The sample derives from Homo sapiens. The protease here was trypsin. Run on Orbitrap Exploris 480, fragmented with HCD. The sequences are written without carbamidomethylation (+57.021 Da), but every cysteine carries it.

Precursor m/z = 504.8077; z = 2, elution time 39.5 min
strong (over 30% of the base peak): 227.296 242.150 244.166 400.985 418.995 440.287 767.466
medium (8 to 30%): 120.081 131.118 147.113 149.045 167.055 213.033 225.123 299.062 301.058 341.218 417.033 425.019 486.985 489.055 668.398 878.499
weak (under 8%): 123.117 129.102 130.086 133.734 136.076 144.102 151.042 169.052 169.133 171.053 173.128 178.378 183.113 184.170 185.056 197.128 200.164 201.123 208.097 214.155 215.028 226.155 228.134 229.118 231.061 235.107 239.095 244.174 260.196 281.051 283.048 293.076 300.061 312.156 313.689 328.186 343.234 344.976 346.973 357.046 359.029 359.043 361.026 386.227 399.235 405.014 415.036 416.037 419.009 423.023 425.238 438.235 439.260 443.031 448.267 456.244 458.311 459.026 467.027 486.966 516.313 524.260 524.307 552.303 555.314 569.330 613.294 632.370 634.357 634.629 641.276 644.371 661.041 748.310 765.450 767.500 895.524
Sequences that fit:
1. LQVLDPVPK [0.99]
Mods: none | Chemical formula: C47H81N11O13 | Monoisotopic mass: 1007.6015 Da | Matched intensity: 37% | Cleavages seen: 8 of 8 | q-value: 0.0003 | Protein: CD48 antigen (CD48, P09326) | Stretches of unproven order: none
Matched peaks:
  767.466 y7
  242.150 b2
  244.166 y2
  440.287 y4
  668.398 y6
  225.123 b2-NH3
  341.218 b3
  878.499 y8-NH3
  147.113 y1
  129.102 y1-H2O
  555.314 y5
  439.260 y8-H2O^2
  226.155 y2-H2O
  425.238 internal-VLDP
  895.524 y8
  130.086 y1-NH3
  343.234 y3
  328.186 internal-VLD
  765.450 b7
  569.330 b5
  312.156 internal-DPV
  448.267 y8^2
  214.155 a2
  552.303 b5-NH3
  456.244 internal-QVLD